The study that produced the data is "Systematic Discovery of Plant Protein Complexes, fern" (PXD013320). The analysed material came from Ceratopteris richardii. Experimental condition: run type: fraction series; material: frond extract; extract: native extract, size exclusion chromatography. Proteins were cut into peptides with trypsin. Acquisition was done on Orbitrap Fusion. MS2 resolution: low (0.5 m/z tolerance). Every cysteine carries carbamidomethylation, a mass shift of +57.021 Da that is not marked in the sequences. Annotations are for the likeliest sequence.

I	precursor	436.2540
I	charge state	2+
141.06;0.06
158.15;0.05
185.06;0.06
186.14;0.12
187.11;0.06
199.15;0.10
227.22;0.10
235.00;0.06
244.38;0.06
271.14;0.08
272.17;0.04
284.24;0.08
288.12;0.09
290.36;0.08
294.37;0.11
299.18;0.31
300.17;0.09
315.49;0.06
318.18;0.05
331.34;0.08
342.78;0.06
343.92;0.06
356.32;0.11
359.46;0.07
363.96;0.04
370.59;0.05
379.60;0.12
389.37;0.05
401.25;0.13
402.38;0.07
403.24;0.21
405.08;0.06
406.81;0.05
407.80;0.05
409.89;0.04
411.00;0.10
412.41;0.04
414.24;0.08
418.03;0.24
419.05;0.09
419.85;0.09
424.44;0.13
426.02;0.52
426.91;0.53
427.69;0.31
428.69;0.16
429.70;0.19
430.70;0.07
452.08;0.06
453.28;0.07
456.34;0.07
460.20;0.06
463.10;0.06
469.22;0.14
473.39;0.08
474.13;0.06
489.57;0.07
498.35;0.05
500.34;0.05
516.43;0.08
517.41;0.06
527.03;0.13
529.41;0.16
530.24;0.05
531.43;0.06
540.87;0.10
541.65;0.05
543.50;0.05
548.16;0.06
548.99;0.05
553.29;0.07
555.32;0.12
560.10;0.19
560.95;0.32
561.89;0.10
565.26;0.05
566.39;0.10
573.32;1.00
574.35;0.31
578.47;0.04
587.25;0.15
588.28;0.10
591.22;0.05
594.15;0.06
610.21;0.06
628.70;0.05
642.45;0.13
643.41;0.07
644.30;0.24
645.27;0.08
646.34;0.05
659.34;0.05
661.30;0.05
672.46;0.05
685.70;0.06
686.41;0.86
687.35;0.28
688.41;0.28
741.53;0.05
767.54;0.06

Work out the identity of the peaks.
b2 at 186.14, a3 at 271.14, b3 at 299.18, b4 at 356.32, y3 at 403.24, precursor-H2O²⁺ at 426.91, b5 at 469.22, y4-H2O at 498.35, y4 at 516.43, y5-H2O at 555.32, y5 at 573.32, y5 iso1 at 574.35, y6 at 686.41, y6 iso1 at 687.35

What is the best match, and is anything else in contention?
1) NALGLLDR [almost certain]

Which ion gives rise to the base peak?
That's y5 at m/z 573.32, in other words the last 5 residues (GLLDR), charge 1+.

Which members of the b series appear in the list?
b2, b3, b4 and b5.